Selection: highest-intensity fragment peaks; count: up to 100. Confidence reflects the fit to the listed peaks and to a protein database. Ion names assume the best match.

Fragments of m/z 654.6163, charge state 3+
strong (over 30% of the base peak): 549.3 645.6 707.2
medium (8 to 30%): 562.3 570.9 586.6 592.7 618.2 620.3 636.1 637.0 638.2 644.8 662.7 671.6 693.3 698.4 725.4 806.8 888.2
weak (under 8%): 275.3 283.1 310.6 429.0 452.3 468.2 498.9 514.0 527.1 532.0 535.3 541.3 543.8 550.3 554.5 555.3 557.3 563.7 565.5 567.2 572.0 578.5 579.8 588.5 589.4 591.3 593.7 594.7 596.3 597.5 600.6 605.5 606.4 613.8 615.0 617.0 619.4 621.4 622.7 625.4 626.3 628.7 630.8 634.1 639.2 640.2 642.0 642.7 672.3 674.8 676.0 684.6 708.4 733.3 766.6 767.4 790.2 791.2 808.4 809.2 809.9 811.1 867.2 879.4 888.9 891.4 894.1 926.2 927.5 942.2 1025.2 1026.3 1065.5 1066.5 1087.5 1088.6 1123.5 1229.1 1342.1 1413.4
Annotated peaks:
452.3,y3
549.3,y4
620.3,y5
733.3,y6
891.4,y8
674.8,y11++
725.4,y12++
806.8,y13++
888.2,y14++
592.7,y14+++
671.6,b11++
707.2,b12++
596.3,b5-H2O
662.7,b11-H2O++
698.4,b12-H2O++
550.3,y4 isotope
621.4,y5 isotope
Peptide call: ADYYTC(cam)HC(cam)TGLAPYNR - very high
Calculated monoisotopic mass: 1960.8196 Da | Precursor mass error: +3.8 ppm | Share of listed intensity explained: 43% | From protein: 7, 8-dihydropterin-6-yl-methyl-4-(Beta-D-ribofuranosyl)aminobenzene 5'-phosphate synthase (C8U37_10847, A0A2T5IL12) | Location: 238-253 | Protein's organism: Trichococcus patagoniensis | Stretches of unproven order: A1-D2, C6-C8, T9-G10, Y14-R16

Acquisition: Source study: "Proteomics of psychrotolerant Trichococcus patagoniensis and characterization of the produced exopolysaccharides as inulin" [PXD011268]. The sample is from Trichococcus patagoniensis. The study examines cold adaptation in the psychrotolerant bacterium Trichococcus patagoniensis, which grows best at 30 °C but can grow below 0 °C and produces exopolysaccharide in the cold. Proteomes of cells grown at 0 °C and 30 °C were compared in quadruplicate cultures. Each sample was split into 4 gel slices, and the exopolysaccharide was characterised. enzyme=trypsin. These are CID spectra acquired on LTQ Orbitrap. The fragment scans are low resolution (about ±0.5 m/z).